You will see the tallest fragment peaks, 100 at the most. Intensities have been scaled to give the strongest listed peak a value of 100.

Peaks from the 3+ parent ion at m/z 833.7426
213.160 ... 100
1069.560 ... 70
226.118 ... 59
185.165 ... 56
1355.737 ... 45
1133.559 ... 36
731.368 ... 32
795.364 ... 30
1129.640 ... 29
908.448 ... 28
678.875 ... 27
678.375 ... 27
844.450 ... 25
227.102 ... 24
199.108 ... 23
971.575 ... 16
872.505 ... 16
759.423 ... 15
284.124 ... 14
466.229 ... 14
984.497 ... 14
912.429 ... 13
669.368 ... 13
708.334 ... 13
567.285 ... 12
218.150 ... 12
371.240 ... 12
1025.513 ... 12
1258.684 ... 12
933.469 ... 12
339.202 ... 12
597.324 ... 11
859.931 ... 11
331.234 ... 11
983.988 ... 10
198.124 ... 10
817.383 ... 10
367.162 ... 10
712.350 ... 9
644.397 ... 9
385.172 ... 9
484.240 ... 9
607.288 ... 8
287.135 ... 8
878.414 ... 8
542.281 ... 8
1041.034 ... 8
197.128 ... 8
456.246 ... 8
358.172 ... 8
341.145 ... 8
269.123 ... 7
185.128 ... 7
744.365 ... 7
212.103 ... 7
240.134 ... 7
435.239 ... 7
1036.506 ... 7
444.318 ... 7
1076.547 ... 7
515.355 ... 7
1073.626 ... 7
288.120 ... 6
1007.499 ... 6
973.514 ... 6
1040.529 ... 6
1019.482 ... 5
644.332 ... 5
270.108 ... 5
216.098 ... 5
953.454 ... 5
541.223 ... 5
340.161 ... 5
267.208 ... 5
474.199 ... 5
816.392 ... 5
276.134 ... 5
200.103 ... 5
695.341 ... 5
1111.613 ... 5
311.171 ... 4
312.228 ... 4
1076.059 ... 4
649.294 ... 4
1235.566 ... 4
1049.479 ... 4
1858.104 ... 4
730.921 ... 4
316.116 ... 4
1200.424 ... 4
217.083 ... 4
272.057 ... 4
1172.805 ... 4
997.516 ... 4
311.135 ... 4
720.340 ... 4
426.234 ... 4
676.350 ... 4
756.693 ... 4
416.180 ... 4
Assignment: GTQAQYISEAFGIPQISTGDM(+15.99)LR
Confidence: 99%
Modifications: oxidation on M21
Molecular formula: C108H171N29O37S
Precursor error: -2.1 ppm
Cleavages seen: 12 of 22
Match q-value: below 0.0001
Protein match: Adenylate kinase (adk, Q8KD69)
Position in protein: 14-36
Stretches of unproven order: G1-Q3, I7-A10, F11-I13, G19-D20, M21-R23
Fragment annotation: [(269.123, "b3-18"), (270.108, "b3-17"), (287.135, "b3"), (340.161, "b4-18"), (341.145, "b4-17"), (358.172, "b4"), (371.240, "y3-64"), (435.239, "y3"), (567.285, "y10^2+"), (607.288, "y5"), (644.332, "y6-64"), (649.294, "b6"), (708.334, "y6"), (731.368, "y7-64"), (744.365, "b7-18"), (795.364, "y7"), (844.450, "y8-64"), (908.448, "y8"), (1007.499, "y18^2+"), (1019.482, "y9-17"), (1036.506, "y9"), (1049.479, "b10"), (1069.560, "y10-64"), (1133.559, "y10"), (1235.566, "b12-18")]
Likely also present: VLVPEGTVIDEALLAK (2+, m/z 833.98): b2 213.160, y2 218.150, b3 312.228, y3 331.234, y4 444.318, y5 515.355, y6 644.397, y7 759.423, y8 872.505, y9 971.575, y11 1129.640, y12 1258.684, y13 1355.737

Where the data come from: Species sampled: Chlorobaculum tepidum TLS. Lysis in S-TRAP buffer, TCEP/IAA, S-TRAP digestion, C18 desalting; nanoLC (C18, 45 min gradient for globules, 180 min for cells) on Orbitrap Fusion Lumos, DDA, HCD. Digestion enzyme: trypsin. The data were collected using HCD fragmentation.